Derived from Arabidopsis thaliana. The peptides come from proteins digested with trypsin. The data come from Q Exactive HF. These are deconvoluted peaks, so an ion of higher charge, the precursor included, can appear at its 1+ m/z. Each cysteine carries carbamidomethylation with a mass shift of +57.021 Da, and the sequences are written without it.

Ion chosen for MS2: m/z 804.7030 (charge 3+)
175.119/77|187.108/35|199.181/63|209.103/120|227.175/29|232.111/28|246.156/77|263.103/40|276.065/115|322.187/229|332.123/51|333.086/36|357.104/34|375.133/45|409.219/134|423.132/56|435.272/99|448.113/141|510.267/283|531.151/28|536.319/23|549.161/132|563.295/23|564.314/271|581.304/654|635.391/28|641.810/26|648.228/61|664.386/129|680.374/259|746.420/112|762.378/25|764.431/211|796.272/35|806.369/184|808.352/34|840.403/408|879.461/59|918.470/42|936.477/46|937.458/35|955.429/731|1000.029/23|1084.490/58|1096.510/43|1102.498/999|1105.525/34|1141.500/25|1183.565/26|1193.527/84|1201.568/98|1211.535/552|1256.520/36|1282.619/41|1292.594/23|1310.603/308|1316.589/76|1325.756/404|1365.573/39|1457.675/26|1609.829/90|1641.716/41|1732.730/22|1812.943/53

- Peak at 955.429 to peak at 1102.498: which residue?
  With a residue mass of 147.068, phenylalanine (F) matches the gap of 147.069.

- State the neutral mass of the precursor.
  By the relation M = (m/z − 1.00728) × 3, M is 2411.087 Da.

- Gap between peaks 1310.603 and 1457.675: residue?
  The observed gap, 147.072, agrees with the residue mass of phenylalanine (F), 147.068.

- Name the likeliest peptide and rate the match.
  AHILEVTN(deam)GCDVFDCVATYAR
Match confidence: confident
Also possible: -

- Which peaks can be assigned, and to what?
  175.119 is y1; 199.181 is internal IL-CO; 209.103 is b2; 227.175 is internal IL; 246.156 is y2; 263.103 is internal FD; 276.065 is internal CD; 322.187 is b3; 333.086 is internal N(deam)GC; 375.133 is internal CDV; 409.219 is y3; 423.132 is internal FDC; 435.272 is b4; 448.113 is internal N(deam)GCD; 510.267 is y4; 536.319 is a5; 563.295 is y5-H2O; 564.314 is b5; 581.304 is y5; 680.374 is y6; 746.420 is b7-H2O; 764.431 is b7; 840.403 is y7; 879.461 is b8; 918.470 is b9-H2O; 936.477 is b9; 955.429 is y8; 1084.490 is y9-H2O; 1096.510 is b10; 1102.498 is y9; 1183.565 is y10-H2O; 1193.527 is b11-H2O; 1201.568 is y10; 1211.535 is b11; 1292.594 is b12-H2O; 1310.603 is b12; 1316.589 is y11; 1457.675 is b13; 1732.730 is b15

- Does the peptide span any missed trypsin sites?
  No site was missed.

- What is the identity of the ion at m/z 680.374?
  Peak at m/z 680.374, assigned y6: the last 6 residues (VATYAR), charge 1+.

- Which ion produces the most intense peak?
  m/z 1102.498: y9, the last 9 residues (FDCVATYAR), charge 1+.